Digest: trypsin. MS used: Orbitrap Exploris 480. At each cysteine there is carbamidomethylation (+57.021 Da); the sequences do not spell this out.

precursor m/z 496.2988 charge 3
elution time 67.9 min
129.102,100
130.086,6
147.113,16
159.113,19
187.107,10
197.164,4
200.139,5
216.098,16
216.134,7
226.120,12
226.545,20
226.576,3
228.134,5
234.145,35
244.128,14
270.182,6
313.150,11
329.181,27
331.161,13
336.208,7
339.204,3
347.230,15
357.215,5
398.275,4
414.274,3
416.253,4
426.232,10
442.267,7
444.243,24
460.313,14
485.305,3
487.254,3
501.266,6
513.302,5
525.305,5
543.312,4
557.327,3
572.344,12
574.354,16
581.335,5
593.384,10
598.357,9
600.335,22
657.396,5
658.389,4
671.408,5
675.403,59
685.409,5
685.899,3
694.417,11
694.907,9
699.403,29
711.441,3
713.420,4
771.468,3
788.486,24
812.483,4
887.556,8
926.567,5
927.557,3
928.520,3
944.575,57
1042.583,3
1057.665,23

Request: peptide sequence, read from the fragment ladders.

Precursor (3+) at m/z 496.2988: neutral mass 1485.875 Da.

Reading from the C-terminal end, the y series starts at water plus a proton (19.018):
y1 147.113: +128.095 = K
y2 234.145: +87.032 = S
y3 347.230: +113.085 = L/I
y4 460.313: +113.083 = L/I
y5 574.354: +114.041 = N
y6 675.403: +101.049 = T
y7 788.486: +113.083 = L/I
y8 887.556: +99.070 = V
y9 944.575: +57.019 = G
y10 1057.665: +113.090 = L/I
From the last y ion to the whole peptide (MH+): 429.22 = unidentified residues

From the N-terminus, the b series, with one proton (1.007) as its origin:
b2 187.107: +186.100 = a gap that could be S + V
b? 543.312: +356.205 = unidentified residues
b? 600.335: +57.023 = G
b? 699.403: +99.068 = V
b? 812.483: +113.080 = L/I

Across the two ladders, b 187.107 to the complement of y 1057.665: 243.12 = a gap that could be D + K, or G + W, or R + S

These singly charged ions give only part of the sequence: [186.100][243.12]LGVLTNLLSK. I and L are not distinguished.

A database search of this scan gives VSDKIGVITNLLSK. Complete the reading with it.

186.100 = VS (calculated 186.100)
243.12 = DK (calculated 243.122)
Whole peptide: calculated 1485.877 Da, measured 1485.875.

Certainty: very high, 99%
Fragment matches:
y1-H2O: 129.10
y6: 675.40
y9: 944.58
y2: 234.15
b7: 699.40
ITN internal: 329.18
y7: 788.49
SDKI internal: 444.24
y10: 1057.67
b6: 600.34
a2: 159.11
TN internal: 216.10
y1: 147.11
y5: 574.35
y3: 347.23
DK internal: 244.13
y4: 460.31
SDK internal: 331.16
a6: 572.34
y13^2+: 694.42
SDK-H2O internal: 313.15
b2: 187.11
y11^2+: 593.38
y8: 887.56
ITNL internal: 442.27
y2-H2O: 216.13
IGV internal: 270.18
y1-NH3: 130.09
y13-H2O^2+: 685.41
a7: 671.41
y6-H2O: 657.40
b5-H2O: 525.31
NL internal: 228.13
DKI internal: 357.22
NL-CO internal: 200.14
y9-H2O: 926.57
b5: 543.31
b8: 812.48
KIGV internal: 398.28
y9-NH3: 927.56
y13-NH3^2+: 685.90
y7-NH3: 771.47
y5-NH3: 557.33